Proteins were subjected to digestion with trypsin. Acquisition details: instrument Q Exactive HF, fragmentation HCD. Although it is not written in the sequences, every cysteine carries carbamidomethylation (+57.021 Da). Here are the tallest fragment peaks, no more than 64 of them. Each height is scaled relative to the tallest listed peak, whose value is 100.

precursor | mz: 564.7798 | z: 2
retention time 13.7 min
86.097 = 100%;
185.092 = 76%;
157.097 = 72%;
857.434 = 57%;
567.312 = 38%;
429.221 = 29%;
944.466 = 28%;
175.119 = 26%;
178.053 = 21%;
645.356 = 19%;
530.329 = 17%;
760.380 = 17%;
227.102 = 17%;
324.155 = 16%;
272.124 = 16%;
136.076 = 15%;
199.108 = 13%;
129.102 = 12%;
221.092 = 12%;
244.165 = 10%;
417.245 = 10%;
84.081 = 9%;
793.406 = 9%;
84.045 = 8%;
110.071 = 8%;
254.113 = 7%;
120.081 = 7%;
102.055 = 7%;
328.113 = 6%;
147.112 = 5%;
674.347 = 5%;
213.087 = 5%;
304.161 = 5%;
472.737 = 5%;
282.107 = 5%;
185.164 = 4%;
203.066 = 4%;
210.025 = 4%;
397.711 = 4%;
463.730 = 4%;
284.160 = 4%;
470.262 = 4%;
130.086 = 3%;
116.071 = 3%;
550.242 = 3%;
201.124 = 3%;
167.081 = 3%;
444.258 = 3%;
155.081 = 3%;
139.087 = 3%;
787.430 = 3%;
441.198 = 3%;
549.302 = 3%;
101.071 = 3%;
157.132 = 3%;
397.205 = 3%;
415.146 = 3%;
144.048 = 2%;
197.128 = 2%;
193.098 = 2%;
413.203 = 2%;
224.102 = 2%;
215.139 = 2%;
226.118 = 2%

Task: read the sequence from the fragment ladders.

With a charge of 2+, the precursor at m/z 564.7798 amounts to 1127.545 Da as a neutral molecule.

Here is the y series, read from the C-terminus and starting from water plus a proton (19.018):
y1 175.119: +156.101 = R
y2 304.161: +129.042 = E
y3 417.245: +113.084 = L/I
y4 530.329: +113.084 = L/I
y5 645.356: +115.027 = D
y6 760.380: +115.024 = D
y7 857.434: +97.054 = P
y8 944.466: +87.032 = S
Mass difference, last y ion to MH+: 184.09 = a gap, perhaps P + S

From a start of one proton (1.007), the b ions read from the N-terminal end:
b2 185.092: +184.085 = a gap, perhaps P + S
b3 272.124: +87.032 = S

Reading, N- to C-terminus: [184.085 Da]SPDDLLER (unresolved stretches are given as masses). L is written for L/I.

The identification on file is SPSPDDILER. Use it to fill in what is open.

The gap of 184.085 is SP, calculated 184.085.
The peptide's calculated mass is 1127.546 Da.

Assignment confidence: 99%
Identified fragments: 86.097 immonium L/I | 185.092 b2 | 157.097 a2 | 857.434 y7 | 429.221 y7(2+) | 944.466 y8 | 175.119 y1 | 645.356 y5 | 530.329 y4 | 760.380 y6 | 272.124 b3 | 417.245 y3 | 84.045 immonium E-18 | 254.113 b3-18 | 102.055 immonium E | 328.113 internal PDD | 213.087 internal PD | 304.161 y2 | 472.737 y8(2+) | 463.730 y8-18(2+) | 167.081 b2-18 | 441.198 internal PDDI | 415.146 internal SPDD